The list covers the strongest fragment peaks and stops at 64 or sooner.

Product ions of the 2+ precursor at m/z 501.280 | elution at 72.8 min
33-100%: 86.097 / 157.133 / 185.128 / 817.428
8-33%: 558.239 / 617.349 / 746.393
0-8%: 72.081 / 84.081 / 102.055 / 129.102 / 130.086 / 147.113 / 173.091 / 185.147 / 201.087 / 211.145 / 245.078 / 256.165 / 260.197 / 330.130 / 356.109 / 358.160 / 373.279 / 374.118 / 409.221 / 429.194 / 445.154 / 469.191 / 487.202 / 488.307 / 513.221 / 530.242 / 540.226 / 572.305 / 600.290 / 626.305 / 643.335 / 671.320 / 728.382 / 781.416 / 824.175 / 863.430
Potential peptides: {"ALAEEDLLK": "99%"}
Elemental formula: C44H76N10O16
Bonds covered: 7 of 8
Order not fixed by the main ion series: A1-L2
Ions assigned: 147.113 (y1); 260.197 (y2); 373.279 (y3); 488.307 (y4); 617.349 (y5); 746.393 (y6); 817.428 (y7); 409.221 (y7^2); 185.128 (b2); 256.165 (b3); 129.102 (y1-18); 130.086 (y1-17); 728.382 (y6-18); 157.133 (a2); 173.091 (int AE-28); 201.087 (int AE); 245.078 (int ED); 330.130 (int AEE); 356.109 (int EED-18); 358.160 (int EDL); 374.118 (int EED); 445.154 (int AEED); 487.202 (int EEDL); 84.081 (imm K-17); 86.097 (imm L/I); 102.055 (imm E)

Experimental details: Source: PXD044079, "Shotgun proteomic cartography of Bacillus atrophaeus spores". Biological source: Bacillus atrophaeus ATCC 9372. Conditions of this sample: strain: ATCC 9372; material: spores; extract: SDS-PAGE single band, trypsin digest. Enzyme used for proteolysis: trypsin. What were the spectra measured on? Q Exactive HF.